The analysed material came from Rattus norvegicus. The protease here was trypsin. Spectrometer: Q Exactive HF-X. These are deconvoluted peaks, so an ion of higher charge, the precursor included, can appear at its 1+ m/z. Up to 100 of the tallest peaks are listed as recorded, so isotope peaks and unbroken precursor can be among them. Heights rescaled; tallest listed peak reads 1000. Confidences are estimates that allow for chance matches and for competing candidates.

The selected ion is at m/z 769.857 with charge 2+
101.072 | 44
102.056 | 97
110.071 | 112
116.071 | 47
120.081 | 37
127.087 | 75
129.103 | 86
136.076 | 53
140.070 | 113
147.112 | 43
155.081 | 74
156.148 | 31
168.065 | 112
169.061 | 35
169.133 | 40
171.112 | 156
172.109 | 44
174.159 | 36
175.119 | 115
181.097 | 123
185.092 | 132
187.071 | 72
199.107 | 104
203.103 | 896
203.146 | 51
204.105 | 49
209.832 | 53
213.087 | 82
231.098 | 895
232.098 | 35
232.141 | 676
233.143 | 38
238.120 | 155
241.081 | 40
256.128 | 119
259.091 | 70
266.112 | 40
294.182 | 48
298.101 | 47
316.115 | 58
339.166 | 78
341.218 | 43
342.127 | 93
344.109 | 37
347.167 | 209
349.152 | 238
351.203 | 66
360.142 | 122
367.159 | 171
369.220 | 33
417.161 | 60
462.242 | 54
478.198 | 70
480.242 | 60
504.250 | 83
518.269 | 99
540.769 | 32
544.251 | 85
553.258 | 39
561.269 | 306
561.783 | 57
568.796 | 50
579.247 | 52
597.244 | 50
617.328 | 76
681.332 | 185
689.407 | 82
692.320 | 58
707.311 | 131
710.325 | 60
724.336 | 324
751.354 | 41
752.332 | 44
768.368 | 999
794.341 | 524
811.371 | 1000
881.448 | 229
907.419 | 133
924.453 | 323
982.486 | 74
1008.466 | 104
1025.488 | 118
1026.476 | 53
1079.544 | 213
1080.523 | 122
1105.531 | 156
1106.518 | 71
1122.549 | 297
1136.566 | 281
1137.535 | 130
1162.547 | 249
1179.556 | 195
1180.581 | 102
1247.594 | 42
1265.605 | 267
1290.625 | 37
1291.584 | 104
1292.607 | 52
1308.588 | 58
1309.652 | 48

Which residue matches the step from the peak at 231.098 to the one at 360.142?
Delta = 129.044; match: glutamate (E) (residue mass 129.043).

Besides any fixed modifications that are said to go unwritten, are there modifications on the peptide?
Yes, it carries citrullination on R11.

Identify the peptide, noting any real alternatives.
TEEGPTLSYGR(cit)DGR (probable, 90%)

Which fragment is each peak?
102.06: E immonium, 127.09: int GP-CO, 136.08: Y immonium, 155.08: int GP, 169.06: int EG-H2O, 171.11: int PT-CO, 175.12: y1, 181.10: int PT-H2O, 187.07: int EG, 199.11: int PT, 203.10: a2, 204.11: a2 isotope, 213.09: b2-H2O, 231.10: b2, 232.14: y2, 233.14: y2 isotope, 238.12: int GPT-H2O, 241.08: int EE-H2O, 256.13: int GPT, 259.09: int EE, 298.10: int EEG-H2O, 316.12: int EEG, 342.13: b3-H2O, 347.17: y3, 360.14: b3, 417.16: b4, 504.25: y4, 544.25: y5-NH3, 553.26: y10-NH3^2+, 561.27: y5, 561.78: y10^2+, 597.24: b6-H2O, 707.31: y6-NH3, 710.33: b7-H2O, 724.34: y6, 794.34: y7-NH3, 811.37: y7, 907.42: y8-NH3, 924.45: y8, 1008.47: y9-NH3, 1025.49: y9, 1105.53: y10-NH3, 1122.55: y10, 1162.55: y11-NH3, 1179.56: y11, 1290.63: y12-H2O, 1291.58: y12-NH3

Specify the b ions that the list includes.
b2, b3 and b4.

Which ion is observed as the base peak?
The peak at m/z 811.371 is y7: the last 7 residues (SYGRDGR), charge 1+.

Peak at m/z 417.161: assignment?
Assignment for m/z 417.161: b4, i.e. the first 4 residues (TEEG), charge 1+.

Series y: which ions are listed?
y1, y2, y3, y4, y5, y6, y7, y8, y9, y10 and y11.